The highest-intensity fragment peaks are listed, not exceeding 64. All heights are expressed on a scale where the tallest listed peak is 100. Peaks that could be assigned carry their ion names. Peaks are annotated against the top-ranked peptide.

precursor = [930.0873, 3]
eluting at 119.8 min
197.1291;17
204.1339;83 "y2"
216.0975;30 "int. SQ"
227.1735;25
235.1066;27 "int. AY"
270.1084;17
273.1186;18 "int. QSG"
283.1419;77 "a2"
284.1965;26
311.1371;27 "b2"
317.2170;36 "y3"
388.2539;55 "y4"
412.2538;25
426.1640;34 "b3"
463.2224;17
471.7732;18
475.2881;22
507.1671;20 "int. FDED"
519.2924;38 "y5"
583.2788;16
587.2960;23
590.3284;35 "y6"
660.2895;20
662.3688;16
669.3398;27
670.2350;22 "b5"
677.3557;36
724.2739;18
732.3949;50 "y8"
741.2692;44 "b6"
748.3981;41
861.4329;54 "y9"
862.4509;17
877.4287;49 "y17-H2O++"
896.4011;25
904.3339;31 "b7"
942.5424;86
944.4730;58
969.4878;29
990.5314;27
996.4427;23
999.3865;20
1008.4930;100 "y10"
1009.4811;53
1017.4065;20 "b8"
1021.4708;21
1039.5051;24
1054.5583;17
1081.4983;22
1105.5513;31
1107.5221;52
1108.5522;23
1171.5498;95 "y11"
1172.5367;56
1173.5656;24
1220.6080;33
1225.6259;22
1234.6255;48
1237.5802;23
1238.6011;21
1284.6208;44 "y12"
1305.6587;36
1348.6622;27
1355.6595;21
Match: YFDEDAYLSQSGQLYM(ox)EAAAMALGK (prob. 90%) / YFDEDAYLSQSGQLYMEAAAM(ox)ALGK (prob. 5%)
These differ only in where the modification sits.
Modified residues: oxidation on M16
Precursor error: -0.3 ppm
Explained intensity: 45%
Cleavages seen: 16 of 24
Protein match: Asparagine--tRNA ligase (asnC, A0ABN3Z9H5)
Protein's organism: Bacillus atrophaeus
Measured neutral mass: 2787.240 Da
Order not fixed by the main ion series: Y1-F2, E4-D5, S9-Q13, G24-K25

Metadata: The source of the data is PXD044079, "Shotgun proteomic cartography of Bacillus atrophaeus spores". The sample is from Bacillus atrophaeus ATCC 9372. Sample conditions: strain: ATCC 9372; material: spores; extract: SDS-PAGE single band, trypsin digest. The protein sample was treated with trypsin for digestion. For these measurements the instrument was Q Exactive HF.